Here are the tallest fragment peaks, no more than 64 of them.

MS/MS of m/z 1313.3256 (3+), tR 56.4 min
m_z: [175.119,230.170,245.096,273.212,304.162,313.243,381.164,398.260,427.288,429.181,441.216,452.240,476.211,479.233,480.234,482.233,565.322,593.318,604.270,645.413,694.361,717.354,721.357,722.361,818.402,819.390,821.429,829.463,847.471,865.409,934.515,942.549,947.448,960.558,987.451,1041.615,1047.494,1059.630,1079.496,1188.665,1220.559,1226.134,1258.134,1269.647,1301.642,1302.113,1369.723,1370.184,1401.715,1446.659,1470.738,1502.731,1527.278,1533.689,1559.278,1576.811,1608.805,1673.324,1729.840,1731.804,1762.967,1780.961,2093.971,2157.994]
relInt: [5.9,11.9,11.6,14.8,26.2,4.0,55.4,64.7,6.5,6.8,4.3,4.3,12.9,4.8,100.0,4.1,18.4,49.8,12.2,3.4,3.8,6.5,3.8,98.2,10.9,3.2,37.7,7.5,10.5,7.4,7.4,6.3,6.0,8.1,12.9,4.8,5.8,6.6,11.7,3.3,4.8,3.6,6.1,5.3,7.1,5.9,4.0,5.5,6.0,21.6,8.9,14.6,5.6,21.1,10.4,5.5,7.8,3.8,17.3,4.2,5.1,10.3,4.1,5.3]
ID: (tmt)-C(triox)VLEVISDSLSK(tmt)PSPM(ox)PVSPEC(cam)LETLQGDER
Match probability: 0.75
Runners-up: (tmt)-C(triox)VLEVISDSLSK(tmt)PSP(ox)MPVSPEC(cam)LETLQGDER, 0.10
These differ only in where the modification sits.
Taxon: Rattus norvegicus
Neutral mass: 3936.955 Da
Assignments for the leading candidate:
175.119	y1
230.170	intact tag
245.096	int(PM(ox))
304.162	y2
381.164	b1
429.181	int(PSPM(ox))
441.216	int(PM(ox)PV)
452.240	a2
476.211	y4
480.234	b2
565.322	a3
593.318	b3
604.270	y5
645.413	int(SLSK(tmt))
717.354	y6
722.361	b4
818.402	y7
821.429	b5
865.409	y15²⁺
934.515	b6
947.448	y8
987.451	y17²⁺
1047.494	y19-CH4SO²⁺
1079.496	y19²⁺
1220.559	y10
1226.134	y20-CH4SO²⁺
1258.134	y20²⁺
1269.647	y21-CH4SO²⁺
1301.642	y21²⁺
1446.659	y12
1470.738	y25-CH4SO²⁺
1502.731	y25²⁺
1527.278	y26-CH4SO²⁺
1533.689	y13
1559.278	y26²⁺
1576.811	y27-CH4SO²⁺
1608.805	y27²⁺
1673.324	y28²⁺
1762.967	b12-H2O
2157.994	y19

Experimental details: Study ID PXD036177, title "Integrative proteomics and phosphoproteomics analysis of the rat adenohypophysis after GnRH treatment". The biological source of the sample is Rattus norvegicus. The sample: material: adenohypophysis; multiplexed conditions: negative control and GnRH (gonadorelin) treated. Proteins were cut into peptides with trypsin. The instrument was Q Exactive HF, and the fragmentation method was HCD.